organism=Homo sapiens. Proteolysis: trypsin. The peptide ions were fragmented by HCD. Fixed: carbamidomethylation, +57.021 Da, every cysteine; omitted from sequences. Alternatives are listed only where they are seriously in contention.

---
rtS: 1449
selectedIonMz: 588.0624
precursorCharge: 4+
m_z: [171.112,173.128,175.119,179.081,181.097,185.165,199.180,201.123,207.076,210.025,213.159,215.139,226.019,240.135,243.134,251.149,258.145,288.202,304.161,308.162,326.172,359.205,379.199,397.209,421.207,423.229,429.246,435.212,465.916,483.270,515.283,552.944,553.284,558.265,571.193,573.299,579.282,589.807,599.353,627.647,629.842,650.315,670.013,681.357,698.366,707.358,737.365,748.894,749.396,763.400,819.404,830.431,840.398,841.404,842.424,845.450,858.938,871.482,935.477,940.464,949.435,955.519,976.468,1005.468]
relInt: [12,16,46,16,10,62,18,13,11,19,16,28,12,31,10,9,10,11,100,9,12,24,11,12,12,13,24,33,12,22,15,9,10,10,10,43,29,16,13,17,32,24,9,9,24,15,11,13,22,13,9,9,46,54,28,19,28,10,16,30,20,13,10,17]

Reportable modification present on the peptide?
No.

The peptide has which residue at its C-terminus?
Arginine (R)

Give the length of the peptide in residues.
20 amino acid residues.

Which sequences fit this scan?
IVEKYGYTHLSAGELLRDER [99%]

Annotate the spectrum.
  175.119 y(1)
  185.165 a(2)
  213.159 b(2)
  304.161 y(2)
  421.207 internal-EKY
  465.916 y(12)^3
  558.265 y(4)-NH3
  573.299 y(10)^2
  629.842 y(11)^2
  670.013 y(17)^3
  698.366 y(12)^2
  748.894 y(13)^2
  749.396 y(13)^2+i
  830.431 y(14)^2
  858.938 y(15)^2
  940.464 y(16)^2

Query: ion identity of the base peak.
What appears at m/z 304.161 is y(2), namely the last 2 residues (ER), charge 1+.

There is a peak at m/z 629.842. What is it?
The ion at m/z 629.842 is y(11)^2, corresponding to the last 11 residues (LSAGELLRDER), charge 2+.

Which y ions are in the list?
y1, y2, y10, y11, y12, y13, y14, y15, y16 and y17.

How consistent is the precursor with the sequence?
That is an error of +3.4 ppm, since the calculated m/z is 588.0604.